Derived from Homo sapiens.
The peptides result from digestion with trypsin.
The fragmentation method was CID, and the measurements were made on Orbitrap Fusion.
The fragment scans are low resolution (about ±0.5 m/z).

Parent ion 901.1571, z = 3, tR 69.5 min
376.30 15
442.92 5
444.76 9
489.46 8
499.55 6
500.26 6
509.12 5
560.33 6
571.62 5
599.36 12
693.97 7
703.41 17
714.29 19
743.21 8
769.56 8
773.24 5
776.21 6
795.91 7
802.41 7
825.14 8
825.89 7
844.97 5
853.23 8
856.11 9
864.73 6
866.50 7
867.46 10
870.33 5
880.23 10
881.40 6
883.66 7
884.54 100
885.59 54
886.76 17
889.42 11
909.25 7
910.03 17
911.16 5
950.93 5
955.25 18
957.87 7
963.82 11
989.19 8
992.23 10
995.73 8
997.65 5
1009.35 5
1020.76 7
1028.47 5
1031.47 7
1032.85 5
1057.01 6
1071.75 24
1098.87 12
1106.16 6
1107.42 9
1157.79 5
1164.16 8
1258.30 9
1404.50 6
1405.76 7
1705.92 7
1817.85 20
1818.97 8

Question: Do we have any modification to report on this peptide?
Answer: Yep: a TMT 6/10/11-plex tag on the N-terminus and a TMT 6/10/11-plex tag on K19.

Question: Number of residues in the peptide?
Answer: Its length is 19 residues.

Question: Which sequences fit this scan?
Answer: (tmt)-GNVVDWQNDFWNIPNLALK(tmt), near certain

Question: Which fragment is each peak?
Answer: 376.30 -> y1; 489.46 -> y2; 560.33 -> y3; 884.54 -> y6; 442.92 -> y6++; 997.65 -> y7; 499.55 -> y7++; 500.26 -> b3; 599.36 -> b4; 714.29 -> b5; 1028.47 -> b7; 1404.50 -> b10; 795.91 -> b11++; 853.23 -> b12++; 1817.85 -> b13; 957.87 -> b14++; 1071.75 -> b16++; 1107.42 -> b17++; 769.56 -> y5-H2O; 866.50 -> y6-H2O; 867.46 -> y6-NH3; 693.97 -> b10-H2O++; 885.59 -> y6 isotope; 1818.97 -> b13 isotope

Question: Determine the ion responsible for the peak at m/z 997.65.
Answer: That peak, m/z 997.65, is y7: the last 7 residues (IPNLALK), charge 1+.

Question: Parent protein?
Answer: Adhesion G-protein coupled receptor G6 (ADGRG6, Q86SQ4), residues 331 to 349.

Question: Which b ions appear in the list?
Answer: b3, b4, b5, b7, b10, b11, b12, b13, b14, b16 and b17.